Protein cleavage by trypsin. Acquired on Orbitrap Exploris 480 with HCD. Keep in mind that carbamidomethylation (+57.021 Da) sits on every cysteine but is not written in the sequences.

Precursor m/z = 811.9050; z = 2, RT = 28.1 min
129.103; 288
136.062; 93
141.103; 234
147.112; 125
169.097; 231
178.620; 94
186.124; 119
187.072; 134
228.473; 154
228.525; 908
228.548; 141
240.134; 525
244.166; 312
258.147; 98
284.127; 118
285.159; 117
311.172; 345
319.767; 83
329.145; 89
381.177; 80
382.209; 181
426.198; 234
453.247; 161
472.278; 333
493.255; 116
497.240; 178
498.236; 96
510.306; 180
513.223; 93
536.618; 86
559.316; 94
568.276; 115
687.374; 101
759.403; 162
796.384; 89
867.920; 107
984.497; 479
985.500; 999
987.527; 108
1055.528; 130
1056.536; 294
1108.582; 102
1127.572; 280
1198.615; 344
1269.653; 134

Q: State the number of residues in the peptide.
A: 18 residues long.

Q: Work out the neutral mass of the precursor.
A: 1621.795 Da, calculated as (m/z − 1.00728) × 2.

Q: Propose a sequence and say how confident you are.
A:
1. GEPAAAAAPEAGASPVEK, high

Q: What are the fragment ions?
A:
mz,ion
147.112,y1
472.278,y4
559.316,y5
687.374,y7
984.497,y10
1055.528,y11
187.072,b2
284.127,b3
426.198,b5
497.240,b6
568.276,b7
129.103,y1-H2O
258.147,y2-H2O
1108.582,y12-H2O
240.134,int. PAA
285.159,int. AAAA
311.172,int. PAAA
329.145,int. EAGA
382.209,int. PAAAA
453.247,int. PAAAAA

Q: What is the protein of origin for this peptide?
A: Myristoylated alanine-rich C-kinase substrate (MARCKS, P29966), residues 88 to 105.

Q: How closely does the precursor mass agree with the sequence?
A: A theoretical m/z of 811.9047 puts the error at +0.4 ppm.

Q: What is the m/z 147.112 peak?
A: That's y1 at m/z 147.112, in other words the last residue (K), charge 1+.

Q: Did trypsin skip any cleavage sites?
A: None were missed.